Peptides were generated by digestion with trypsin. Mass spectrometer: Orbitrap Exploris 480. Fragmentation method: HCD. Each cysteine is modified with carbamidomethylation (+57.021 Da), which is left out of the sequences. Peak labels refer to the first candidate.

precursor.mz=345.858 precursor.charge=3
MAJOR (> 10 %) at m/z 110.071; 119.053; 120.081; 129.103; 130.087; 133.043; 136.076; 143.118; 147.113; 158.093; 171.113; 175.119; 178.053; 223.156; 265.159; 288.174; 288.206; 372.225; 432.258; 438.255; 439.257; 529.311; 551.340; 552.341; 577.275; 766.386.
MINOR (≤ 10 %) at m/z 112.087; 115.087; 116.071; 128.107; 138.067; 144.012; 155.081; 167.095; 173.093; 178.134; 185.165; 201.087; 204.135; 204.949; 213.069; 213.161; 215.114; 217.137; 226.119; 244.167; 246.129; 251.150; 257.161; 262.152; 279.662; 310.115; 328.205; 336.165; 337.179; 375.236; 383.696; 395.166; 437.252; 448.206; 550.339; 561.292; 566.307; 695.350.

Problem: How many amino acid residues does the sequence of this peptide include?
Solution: 10 residues.

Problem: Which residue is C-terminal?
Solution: K = lysine.

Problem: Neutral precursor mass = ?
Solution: 1034.552 Da; that is (m/z − 1.00728) times 3.

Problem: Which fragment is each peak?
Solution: y1+ at 147.113, y3+ at 372.225, y5+ at 566.307, y6+ at 695.350, y7+ at 766.386, y7++ at 383.696, b2+ at 171.113, y1-H2O+ at 129.103, y1-NH3+ at 130.087, y2-H2O+ at 257.161, a2+ at 143.118, AEGH internal at 395.166, H immonium at 110.071

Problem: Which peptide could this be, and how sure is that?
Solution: GLVAEGHPQK, firm, 99%

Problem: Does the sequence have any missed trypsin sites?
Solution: No, none.

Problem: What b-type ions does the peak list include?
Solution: b2.

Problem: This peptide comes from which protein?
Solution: Karst (A0A8R2M7B4), residues 1705 to 1714 (not unique: other genes encoding it, 2).